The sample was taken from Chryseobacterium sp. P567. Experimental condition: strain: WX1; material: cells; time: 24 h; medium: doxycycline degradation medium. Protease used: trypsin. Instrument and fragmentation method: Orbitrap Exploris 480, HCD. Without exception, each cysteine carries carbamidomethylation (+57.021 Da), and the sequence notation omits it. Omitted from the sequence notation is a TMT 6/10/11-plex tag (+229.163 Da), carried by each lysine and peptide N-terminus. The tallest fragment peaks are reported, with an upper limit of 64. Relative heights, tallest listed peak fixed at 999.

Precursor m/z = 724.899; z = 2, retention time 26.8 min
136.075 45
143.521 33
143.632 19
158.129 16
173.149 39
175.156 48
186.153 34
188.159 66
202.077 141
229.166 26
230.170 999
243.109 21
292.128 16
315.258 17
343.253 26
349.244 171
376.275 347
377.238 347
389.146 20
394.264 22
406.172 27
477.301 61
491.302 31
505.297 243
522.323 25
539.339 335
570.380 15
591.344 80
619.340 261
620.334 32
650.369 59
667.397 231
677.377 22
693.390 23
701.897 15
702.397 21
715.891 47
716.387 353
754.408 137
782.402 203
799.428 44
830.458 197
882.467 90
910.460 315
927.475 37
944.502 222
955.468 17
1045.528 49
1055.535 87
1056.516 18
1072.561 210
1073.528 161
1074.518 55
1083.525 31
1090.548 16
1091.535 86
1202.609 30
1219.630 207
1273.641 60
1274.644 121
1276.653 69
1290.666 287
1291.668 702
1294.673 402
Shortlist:
1) FQNYQYK | 99%
Theoretical neutral mass: 1447.7865 Da
Intensity explained: 64%
Observed mass: 1447.783 Da
Order not shown by the fragments: none
Ions assigned:
136.075 45 immonium Y
143.521 33 none
143.632 19 none
158.129 16 none
173.149 39 none
175.156 48 none
186.153 34 none
188.159 66 none
202.077 141 none
229.166 26 none
230.170 999 intact tag
243.109 21 int. QN
292.128 16 int. YQ
315.258 17 none
343.253 26 none
349.244 171 a1+
376.275 347 y1+
377.238 347 b1+
389.146 20 none
394.264 22 none
406.172 27 int. QNY
477.301 61 a2+
491.302 31 none
505.297 243 b2+
522.323 25 none
539.339 335 y2+
570.380 15 none
591.344 80 a3+
619.340 261 b3+
620.334 32 none
650.369 59 y3-NH3+
667.397 231 y3+
677.377 22 none
693.390 23 none
701.897 15 none
702.397 21 none
715.891 47 precursor-H2O++
716.387 353 precursor-NH3++
754.408 137 a4+
782.402 203 b4+
799.428 44 none
830.458 197 y4+
882.467 90 a5+
910.460 315 b5+
927.475 37 y5-NH3+
944.502 222 y5+
955.468 17 none
1045.528 49 a6+
1055.535 87 none
1056.516 18 none
1072.561 210 y6+
1073.528 161 b6+
1074.518 55 none
1083.525 31 none
1090.548 16 none
1091.535 86 none
1202.609 30 none
1219.630 207 none
1273.641 60 none
1274.644 121 none
1276.653 69 none
1290.666 287 none
1291.668 702 none
1294.673 402 none